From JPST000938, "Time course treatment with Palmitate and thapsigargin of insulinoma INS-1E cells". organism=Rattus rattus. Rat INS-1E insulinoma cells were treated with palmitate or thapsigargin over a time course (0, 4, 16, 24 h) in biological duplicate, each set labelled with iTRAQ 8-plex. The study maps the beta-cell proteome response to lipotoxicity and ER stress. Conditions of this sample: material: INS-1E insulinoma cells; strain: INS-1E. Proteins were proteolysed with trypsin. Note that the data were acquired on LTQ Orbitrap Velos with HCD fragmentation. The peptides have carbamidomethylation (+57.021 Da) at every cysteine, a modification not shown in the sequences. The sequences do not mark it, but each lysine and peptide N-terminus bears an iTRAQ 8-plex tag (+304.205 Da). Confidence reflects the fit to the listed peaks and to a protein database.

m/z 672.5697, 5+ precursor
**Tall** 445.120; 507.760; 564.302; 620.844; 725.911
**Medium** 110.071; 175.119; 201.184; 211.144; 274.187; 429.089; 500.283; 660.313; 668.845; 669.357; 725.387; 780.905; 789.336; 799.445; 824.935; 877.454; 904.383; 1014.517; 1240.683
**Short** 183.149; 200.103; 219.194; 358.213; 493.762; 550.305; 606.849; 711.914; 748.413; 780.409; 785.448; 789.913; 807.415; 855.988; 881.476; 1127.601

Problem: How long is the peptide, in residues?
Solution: Residues: 23.

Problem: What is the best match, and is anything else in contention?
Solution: DNTIEHLLPLFLAQLKDECPEVR
Assignment confidence: high

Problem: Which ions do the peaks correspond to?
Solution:
110.071	imm. H
175.119	y1
183.149	int. LP-CO
200.103	int. AQ
211.144	int. LP
274.187	y2
358.213	int. PLF
500.283	y4
507.760	b6^2+
564.302	b7^2+
620.844	b8^2+
660.313	y5
668.845	y8^2+
669.357	y8^2+ iso1
725.387	y9^2+
725.911	b10^2+
748.413	b4
780.409	y10-H2O^2+
780.905	y10-NH3^2+
799.445	b11^2+
824.935	y11^2+
855.988	b12^2+
877.454	b5
881.476	y12^2+
904.383	y7
1014.517	b6
1127.601	b7
1240.683	b8